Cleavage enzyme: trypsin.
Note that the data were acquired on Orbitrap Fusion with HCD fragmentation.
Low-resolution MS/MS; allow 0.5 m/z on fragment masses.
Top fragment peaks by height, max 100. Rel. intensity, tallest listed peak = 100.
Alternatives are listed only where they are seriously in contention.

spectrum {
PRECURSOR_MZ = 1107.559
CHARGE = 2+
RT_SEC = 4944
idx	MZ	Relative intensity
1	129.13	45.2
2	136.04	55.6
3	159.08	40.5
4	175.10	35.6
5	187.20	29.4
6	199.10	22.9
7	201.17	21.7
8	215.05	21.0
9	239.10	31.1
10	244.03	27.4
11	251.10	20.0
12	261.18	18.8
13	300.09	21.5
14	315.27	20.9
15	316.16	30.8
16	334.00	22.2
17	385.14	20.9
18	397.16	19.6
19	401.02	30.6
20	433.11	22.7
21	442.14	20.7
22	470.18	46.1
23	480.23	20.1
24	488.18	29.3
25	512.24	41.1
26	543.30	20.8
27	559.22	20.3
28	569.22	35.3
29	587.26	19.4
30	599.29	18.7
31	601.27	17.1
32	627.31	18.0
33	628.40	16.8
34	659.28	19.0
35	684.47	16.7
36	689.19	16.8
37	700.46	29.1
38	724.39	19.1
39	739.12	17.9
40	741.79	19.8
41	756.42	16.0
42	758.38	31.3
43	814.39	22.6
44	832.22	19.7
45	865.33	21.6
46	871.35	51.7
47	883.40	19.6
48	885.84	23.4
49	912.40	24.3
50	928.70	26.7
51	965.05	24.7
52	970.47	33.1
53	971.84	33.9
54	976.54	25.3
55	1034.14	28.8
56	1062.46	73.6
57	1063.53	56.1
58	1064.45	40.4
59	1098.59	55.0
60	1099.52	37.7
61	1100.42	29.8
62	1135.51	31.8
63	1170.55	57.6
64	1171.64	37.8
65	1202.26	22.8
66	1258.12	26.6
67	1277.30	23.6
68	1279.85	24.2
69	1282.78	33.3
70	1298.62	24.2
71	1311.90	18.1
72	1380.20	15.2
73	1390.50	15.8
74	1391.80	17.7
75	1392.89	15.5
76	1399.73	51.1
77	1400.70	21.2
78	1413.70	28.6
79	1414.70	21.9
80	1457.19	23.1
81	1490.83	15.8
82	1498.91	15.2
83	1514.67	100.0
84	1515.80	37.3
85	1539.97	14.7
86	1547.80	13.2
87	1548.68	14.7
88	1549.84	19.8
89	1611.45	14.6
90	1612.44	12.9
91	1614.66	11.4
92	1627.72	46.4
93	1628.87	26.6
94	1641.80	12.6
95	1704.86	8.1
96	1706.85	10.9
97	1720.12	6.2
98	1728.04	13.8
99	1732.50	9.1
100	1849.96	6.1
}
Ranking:
1) SVGDEVITDKAEVLMFYAAR, probability 0.99
Mods: none; Calculated mass: 2213.1038 Da; Intensity explained: 39%; Backbone bonds with an ion: 15 of 19; Stretches of unproven order: S1-V2, A11-E12, Y17-A19
Marked peaks:
175.10,y1+ +R
480.23,y4+ +YAA
627.31,y5+ +F
758.38,y6+ +M
871.35,y7+ +L
970.47,y8+ +V
1170.55,y10+ +AE
1298.62,y11+ +K
1413.70,y12+ +D
1514.67,y13+ +T
1627.72,y14+ +I
814.39,y14++
928.70,y16++ +EV
187.20,b2+ +SV
244.03,b3+ +G
488.18,b5+ +DE
587.26,b6+ +V
700.46,b7+ +I
300.09,y3-NH3+
470.18,b5-H2O+
569.22,b6-H2O+
159.08,a2+
559.22,a6+
1706.85,a16+
1098.59,precursor-H2O++
136.04,imm Y
1171.64,y10+ 13C
1414.70,y12+ 13C
1515.80,y13+ 13C
1628.87,y14+ 13C